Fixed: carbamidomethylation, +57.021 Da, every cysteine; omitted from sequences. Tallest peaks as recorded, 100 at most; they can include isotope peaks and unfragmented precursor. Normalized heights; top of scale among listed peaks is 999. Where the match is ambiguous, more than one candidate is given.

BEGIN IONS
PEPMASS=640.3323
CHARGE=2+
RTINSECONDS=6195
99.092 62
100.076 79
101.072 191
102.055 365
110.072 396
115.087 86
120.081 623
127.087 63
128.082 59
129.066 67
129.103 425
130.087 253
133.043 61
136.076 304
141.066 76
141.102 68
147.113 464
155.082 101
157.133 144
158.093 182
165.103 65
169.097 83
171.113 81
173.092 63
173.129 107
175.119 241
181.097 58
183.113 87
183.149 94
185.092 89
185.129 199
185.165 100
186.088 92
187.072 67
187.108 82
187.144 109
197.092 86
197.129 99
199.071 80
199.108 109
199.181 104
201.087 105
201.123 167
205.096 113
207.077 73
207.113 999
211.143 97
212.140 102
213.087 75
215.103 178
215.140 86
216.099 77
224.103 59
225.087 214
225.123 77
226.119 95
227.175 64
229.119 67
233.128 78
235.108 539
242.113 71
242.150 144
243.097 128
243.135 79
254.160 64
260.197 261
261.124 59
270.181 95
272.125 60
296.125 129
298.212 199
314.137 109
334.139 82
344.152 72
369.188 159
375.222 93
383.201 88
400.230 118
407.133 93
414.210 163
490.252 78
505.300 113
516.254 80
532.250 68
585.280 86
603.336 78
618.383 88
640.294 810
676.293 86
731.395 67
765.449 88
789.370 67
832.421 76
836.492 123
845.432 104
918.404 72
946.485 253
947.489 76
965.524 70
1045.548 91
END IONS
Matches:
* SFVTNQLDDLK: confident
Modifications: none; Formula: C56H90N14O20; Intensity explained: 32%; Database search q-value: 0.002; Protein match: Signal transducing adapter molecule 1 (stam-1, O01498); Location: 271-281; Residues whose order the peaks leave open: S1-F2
Ion assignments: 101.072 -> immonium Q, 120.081 -> immonium F, 129.103 -> y1-H2O, 130.087 -> y1-NH3, 147.113 -> y1, 207.113 -> a2, 235.108 -> b2, 260.197 -> y2, 375.222 -> y3, 490.252 -> y4, 603.336 -> y5, 731.395 -> y6, 845.432 -> y7, 946.485 -> y8, 947.489 -> y8 iso1, 1045.548 -> y9

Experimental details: Organisms in this study: Caenorhabditis elegans and Homo sapiens. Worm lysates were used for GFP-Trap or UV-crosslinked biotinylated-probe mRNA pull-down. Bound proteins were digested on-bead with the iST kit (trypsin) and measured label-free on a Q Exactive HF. Digested with trypsin. Fragmentation: HCD; instrument: Q Exactive HF.